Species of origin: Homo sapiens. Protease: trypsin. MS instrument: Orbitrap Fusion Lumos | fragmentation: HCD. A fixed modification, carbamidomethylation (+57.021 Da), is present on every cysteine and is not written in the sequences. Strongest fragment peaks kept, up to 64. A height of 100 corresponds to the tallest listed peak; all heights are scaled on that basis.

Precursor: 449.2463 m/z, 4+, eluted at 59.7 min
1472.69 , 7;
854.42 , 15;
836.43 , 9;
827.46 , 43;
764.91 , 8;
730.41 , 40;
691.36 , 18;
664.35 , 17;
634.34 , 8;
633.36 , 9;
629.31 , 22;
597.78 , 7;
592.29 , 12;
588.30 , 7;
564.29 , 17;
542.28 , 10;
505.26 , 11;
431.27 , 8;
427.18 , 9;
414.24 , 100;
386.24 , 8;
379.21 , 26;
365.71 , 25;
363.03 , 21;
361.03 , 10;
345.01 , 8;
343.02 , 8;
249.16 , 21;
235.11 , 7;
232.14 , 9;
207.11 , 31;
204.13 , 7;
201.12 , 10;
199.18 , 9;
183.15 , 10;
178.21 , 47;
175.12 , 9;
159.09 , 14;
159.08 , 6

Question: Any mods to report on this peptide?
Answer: Yes, specifically a diglycine remnant of ubiquitin on K2.

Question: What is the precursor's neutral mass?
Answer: Neutral mass = 4 × (m/z − 1.00728) = 1792.956 Da.

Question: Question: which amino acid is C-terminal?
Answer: K (lysine).

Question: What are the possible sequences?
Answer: MK(gg)FAVYLPPKAETGK (0.99)

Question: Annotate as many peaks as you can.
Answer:
- y2, 204.13
- y5, 505.26
- y6, 633.36
- y7, 730.41
- y7^2+, 365.71
- y8, 827.46
- y8^2+, 414.24
- b4, 592.29
- b5, 691.36
- b6, 854.42
- int(TG), 159.08